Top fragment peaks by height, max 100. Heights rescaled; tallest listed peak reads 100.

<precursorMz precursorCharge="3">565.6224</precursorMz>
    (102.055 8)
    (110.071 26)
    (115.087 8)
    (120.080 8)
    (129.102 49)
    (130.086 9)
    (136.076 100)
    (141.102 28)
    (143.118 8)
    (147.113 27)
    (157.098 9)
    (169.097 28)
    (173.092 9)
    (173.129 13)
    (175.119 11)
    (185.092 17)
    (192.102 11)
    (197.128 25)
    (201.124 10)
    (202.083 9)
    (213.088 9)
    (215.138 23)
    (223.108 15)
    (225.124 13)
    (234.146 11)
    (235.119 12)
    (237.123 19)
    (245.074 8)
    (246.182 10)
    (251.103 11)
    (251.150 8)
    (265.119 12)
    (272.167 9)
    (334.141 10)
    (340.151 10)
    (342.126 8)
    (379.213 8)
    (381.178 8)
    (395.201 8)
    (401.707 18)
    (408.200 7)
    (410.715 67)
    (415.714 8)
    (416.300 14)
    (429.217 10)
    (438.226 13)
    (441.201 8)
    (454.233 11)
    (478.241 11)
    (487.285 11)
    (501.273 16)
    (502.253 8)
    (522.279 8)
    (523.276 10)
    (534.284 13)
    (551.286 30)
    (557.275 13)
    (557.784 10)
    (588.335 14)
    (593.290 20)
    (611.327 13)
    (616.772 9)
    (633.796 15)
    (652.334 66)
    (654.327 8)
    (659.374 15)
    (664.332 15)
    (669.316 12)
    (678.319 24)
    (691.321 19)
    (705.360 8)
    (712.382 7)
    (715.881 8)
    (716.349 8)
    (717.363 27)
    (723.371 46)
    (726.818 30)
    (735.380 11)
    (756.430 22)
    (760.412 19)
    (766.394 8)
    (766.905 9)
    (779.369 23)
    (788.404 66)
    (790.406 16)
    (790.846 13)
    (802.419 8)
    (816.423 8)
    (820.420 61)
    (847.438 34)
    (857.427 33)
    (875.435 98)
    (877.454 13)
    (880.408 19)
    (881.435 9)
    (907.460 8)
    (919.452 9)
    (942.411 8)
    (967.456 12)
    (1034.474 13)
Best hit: YTGRPAAASPATGLM(+15.99)SK
Assignment confidence: 0.99
Formula: C72H119N21O24S; Bond coverage: 12 of 16; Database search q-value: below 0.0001; Residues whose order the peaks leave open: G3-R4, P5-A7, G13-L14
Peak annotations:
147.113: y1
234.146: y2
381.178: y3
551.286: y5
652.334: y6
723.371: y7
820.420: y8
410.715: y8++
907.460: y9
454.233: y9++
715.881: y15++
766.394: y16++
265.119: b2
478.241: b4
717.363: b7
788.404: b8
875.435: b9
438.226: b9++
129.102: y1-H2O
130.086: y1-NH3
487.285: y5-CH4SO
588.335: y6-CH4SO
659.374: y7-CH4SO
705.360: y7-H2O
756.430: y8-CH4SO
802.419: y8-H2O
401.707: y8-H2O++
557.275: b5-H2O
857.427: b9-H2O
429.217: b9-H2O++
237.123: a2
760.412: a8
847.438: a9
141.102: internal PA-CO
157.098: internal SP-CO
169.097: internal PA
173.092: internal AT
185.092: internal SP
136.076: immonium Y

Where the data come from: The protease here was trypsin. The spectra come from Orbitrap Exploris 480, and fragmentation was by HCD.